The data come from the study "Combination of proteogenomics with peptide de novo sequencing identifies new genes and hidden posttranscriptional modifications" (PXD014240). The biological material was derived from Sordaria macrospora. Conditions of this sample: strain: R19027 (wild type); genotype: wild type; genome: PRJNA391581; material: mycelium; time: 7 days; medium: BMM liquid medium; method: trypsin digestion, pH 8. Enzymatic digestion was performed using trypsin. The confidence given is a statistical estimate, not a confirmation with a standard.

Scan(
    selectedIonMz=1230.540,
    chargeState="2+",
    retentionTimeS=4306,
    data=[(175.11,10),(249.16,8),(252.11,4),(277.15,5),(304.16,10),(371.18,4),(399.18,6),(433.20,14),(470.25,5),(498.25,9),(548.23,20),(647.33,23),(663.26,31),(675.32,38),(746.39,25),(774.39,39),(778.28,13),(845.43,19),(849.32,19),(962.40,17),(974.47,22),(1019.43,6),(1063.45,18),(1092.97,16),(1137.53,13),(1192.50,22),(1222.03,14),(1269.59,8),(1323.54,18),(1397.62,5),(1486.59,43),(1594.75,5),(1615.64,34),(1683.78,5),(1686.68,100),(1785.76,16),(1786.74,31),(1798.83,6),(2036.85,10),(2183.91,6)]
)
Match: YIFGGHVAEYMETLADDDEER, probability 0.99
Mods: none; Matched intensity: 85%; Protein: Large ribosomal subunit protein uL18 C-terminal eukaryotes domain-containing protein (SMACR_05557, A0A8S8ZYM3); Protein positions: 36-56
Assigned peaks: {"304.16": "y2", "433.20": "y3", "548.23": "y4", "663.26": "y5", "778.28": "y6", "849.32": "y7", "962.40": "y8", "1063.45": "y9", "1192.50": "y10", "1323.54": "y11", "1486.59": "y12", "1615.64": "y13", "1686.68": "y14", "1785.76": "y15", "2036.85": "y18", "2183.91": "y19", "277.15": "b2", "675.32": "b6", "774.39": "b7", "845.43": "b8", "974.47": "b9", "1137.53": "b10", "1397.62": "b12", "249.16": "a2", "647.33": "a6", "746.39": "a7", "1222.03": "p-17^2+", "252.11": "internal GGH", "399.18": "internal FGGH"}